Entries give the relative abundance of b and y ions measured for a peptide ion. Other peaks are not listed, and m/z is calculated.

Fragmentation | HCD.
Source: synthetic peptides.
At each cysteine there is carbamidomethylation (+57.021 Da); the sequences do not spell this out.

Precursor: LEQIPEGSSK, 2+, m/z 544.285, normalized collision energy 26
147.113 Th, 0.030 <y1> / 243.134 Th, 0.250 <b2> / 302.650 Th, 0.070 <y6(2+)> / 371.193 Th, 0.430 <b3> / 378.198 Th, 0.040 <y4> / 423.222 Th, 0.060 <y8(2+)> / 484.277 Th, 0.090 <b4> / 487.743 Th, 0.040 <y9(2+)> /
507.241 Th, 0.020 <y5> / 604.294 Th, 1.000 <y6> / 717.378 Th, 0.210 <y7> / 845.436 Th, 0.330 <y8> / 941.457 Th, 0.020 <b9> / 974.479 Th, 0.070 <y9>

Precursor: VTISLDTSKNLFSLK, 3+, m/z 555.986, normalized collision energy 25
201.123 Th, 0.250 <b2> / 519.303 Th, 0.020 <y9(2+)> / 576.817 Th, 0.030 <y10(2+)> / 633.359 Th, 0.060 <y11(2+)> / 676.875 Th, 0.410 <y12(2+)> / 721.424 Th, 0.010 <y6> / 733.417 Th, 1.000 <y13(2+)> / 783.940 Th, 0.420 <y14(2+)>

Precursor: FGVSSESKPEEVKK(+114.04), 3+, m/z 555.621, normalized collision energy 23
205.097 Th, 0.150 <b2> / 304.166 Th, 0.100 <b3> / 391.198 Th, 0.030 <b4> / 422.232 Th, 0.030 <y6(2+)> / 486.280 Th, 0.010 <y7(2+)> / 529.796 Th, 0.060 <y8(2+)> / 589.272 Th, 0.010 <b11(2+)> / 594.317 Th, 0.060 <y9(2+)> /
637.833 Th, 0.260 <y10(2+)> / 681.349 Th, 1.000 <y11(2+)> / 730.883 Th, 0.280 <y12(2+)> / 759.394 Th, 0.390 <y13(2+)> / 822.399 Th, 0.010 <b8> / 843.457 Th, 0.050 <y6>

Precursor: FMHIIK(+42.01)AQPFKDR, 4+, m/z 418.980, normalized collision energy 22
331.685 Th, 0.040 <y5(2+)> / 344.526 Th, 0.020 <y8(3+)> / 382.221 Th, 0.030 <y9(3+)> / 406.728 Th, 0.020 <b6(2+)> / 416.175 Th, 0.060 <b3> / 418.241 Th, 0.040 <y3> / 419.227 Th, 1.000 <b10(3+)> / 431.233 Th, 0.070 <y7(2+)> /
465.602 Th, 0.110 <y11(3+)> / 506.276 Th, 0.020 <b8(2+)> / 509.282 Th, 0.480 <y12(3+)> / 516.285 Th, 0.170 <y8(2+)> / 529.259 Th, 0.040 <b4> / 572.827 Th, 0.060 <y9(2+)> / 629.369 Th, 0.070 <y10(2+)> / 642.343 Th, 0.020 <b5> /
662.362 Th, 0.070 <y5> / 697.899 Th, 0.010 <y11(2+)>

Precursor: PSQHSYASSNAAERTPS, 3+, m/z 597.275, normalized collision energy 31
106.050 Th, 0.050 <y1> / 185.092 Th, 0.070 <b2> / 203.103 Th, 0.440 <y2> / 269.124 Th, 0.090 <b5(2+)> / 304.150 Th, 0.040 <y3> / 313.151 Th, 0.040 <b3> / 330.669 Th, 0.050 <y6(2+)> / 350.656 Th, 0.110 <b6(2+)> /
366.188 Th, 0.040 <y7(2+)> / 386.175 Th, 0.190 <b7(2+)> / 429.691 Th, 0.160 <b8(2+)> / 450.210 Th, 0.140 <b4> / 460.251 Th, 0.160 <y4> / 473.207 Th, 0.070 <b9(2+)> / 530.228 Th, 0.330 <b10(2+)> / 537.242 Th, 0.120 <b5> /
565.747 Th, 0.190 <b11(2+)> / 589.294 Th, 0.620 <y5> / 660.331 Th, 1.000 <y6> / 700.305 Th, 0.060 <b6> / 731.368 Th, 0.480 <y7> / 771.342 Th, 0.170 <b7> / 794.361 Th, 0.130 <b15(2+)> / 845.411 Th, 0.240 <y8> /
858.374 Th, 0.100 <b8> / 932.443 Th, 0.110 <y9> / 945.406 Th, 0.080 <b9> / 1019.475 Th, 0.090 <y10> / 1059.449 Th, 0.070 <b10>

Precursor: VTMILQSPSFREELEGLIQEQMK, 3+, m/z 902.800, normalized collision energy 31
147.113 Th, 0.152 <y1> / 201.123 Th, 0.316 <b2> / 278.153 Th, 0.177 <y2> / 332.164 Th, 0.342 <b3> / 406.212 Th, 0.177 <y3> / 445.248 Th, 0.367 <b4> / 535.254 Th, 0.240 <y4> / 558.332 Th, 0.101 <b5> /
663.313 Th, 0.279 <y5> / 773.423 Th, 0.076 <b7> / 776.397 Th, 0.215 <y6> / 875.446 Th, 0.076 <y14(2+)> / 889.481 Th, 0.051 <y7> / 946.503 Th, 0.291 <y8> / 967.488 Th, 0.734 <y16(2+)> / 1011.004 Th, 0.962 <y17(2+)> /
1075.033 Th, 0.747 <y18(2+)> / 1075.545 Th, 0.924 <y9> / 1131.575 Th, 1.000 <y19(2+)> / 1188.117 Th, 0.291 <y20(2+)> / 1188.629 Th, 0.532 <y10> / 1253.638 Th, 0.215 <y21(2+)> / 1304.161 Th, 0.038 <y22(2+)> / 1317.672 Th, 0.063 <y11>

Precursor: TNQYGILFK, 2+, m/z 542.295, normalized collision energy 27
147.113 Th, 0.310 <y1> / 216.098 Th, 0.770 <b2> / 294.181 Th, 0.550 <y2> / 344.156 Th, 0.300 <b3> / 407.265 Th, 0.550 <y3> / 434.750 Th, 0.090 <y7(2+)> / 491.771 Th, 0.130 <y8(2+)> / 507.220 Th, 0.070 <b4> /
520.349 Th, 0.100 <y4> / 564.241 Th, 0.020 <b5> / 577.371 Th, 1.000 <y5> / 677.325 Th, 0.040 <b6> / 740.434 Th, 0.920 <y6> / 790.409 Th, 0.020 <b7> / 868.493 Th, 0.780 <y7> / 982.536 Th, 0.090 <y8>

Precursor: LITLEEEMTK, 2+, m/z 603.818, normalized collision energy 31
147.113 Th, 0.060 <y1> / 227.175 Th, 0.250 <b2> / 248.160 Th, 0.070 <y2> / 328.223 Th, 0.080 <b3> / 379.201 Th, 0.090 <y3> / 440.210 Th, 0.020 <y7(2+)> / 490.734 Th, 0.010 <y8(2+)> / 508.244 Th, 0.090 <y4> /
637.286 Th, 0.130 <y5> / 766.329 Th, 0.300 <y6> / 879.413 Th, 0.210 <y7> / 959.475 Th, 0.010 <b8> / 980.461 Th, 1.000 <y8> / 1093.545 Th, 0.070 <y9>

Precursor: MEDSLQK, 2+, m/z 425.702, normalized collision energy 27
147.113 Th, 0.220 <y1> / 261.090 Th, 0.260 <b2> / 275.171 Th, 0.120 <y2> / 376.117 Th, 0.040 <b3> / 463.149 Th, 0.030 <b4> / 475.287 Th, 0.190 <y4> / 590.314 Th, 0.890 <y5> / 719.357 Th, 1.000 <y6>

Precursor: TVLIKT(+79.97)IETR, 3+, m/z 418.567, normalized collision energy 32
175.119 Th, 0.900 <y1> / 201.123 Th, 0.820 <b2> / 276.167 Th, 1.000 <y2> / 314.207 Th, 0.140 <b3> / 405.209 Th, 0.490 <y3> / 414.205 Th, 0.720 <y6(2+)> / 470.747 Th, 0.310 <y7(2+)> / 518.293 Th, 0.900 <y4> /
527.289 Th, 0.320 <y8(2+)>

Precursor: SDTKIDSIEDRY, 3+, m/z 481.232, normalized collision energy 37
182.081 Th, 0.130 <y1> / 203.066 Th, 0.140 <b2> / 304.114 Th, 0.030 <b3> / 338.182 Th, 0.330 <y2> / 432.209 Th, 0.040 <b4> / 453.209 Th, 0.370 <y3> / 545.293 Th, 0.120 <b5> / 569.791 Th, 0.020 <y9(2+)> /
582.252 Th, 1.000 <y4> / 620.314 Th, 0.020 <y10(2+)> / 660.320 Th, 0.070 <b6> / 695.336 Th, 0.090 <y5> / 747.352 Th, 0.110 <b7> / 782.368 Th, 0.150 <y6> / 897.395 Th, 0.160 <y7> / 1010.479 Th, 0.140 <y8>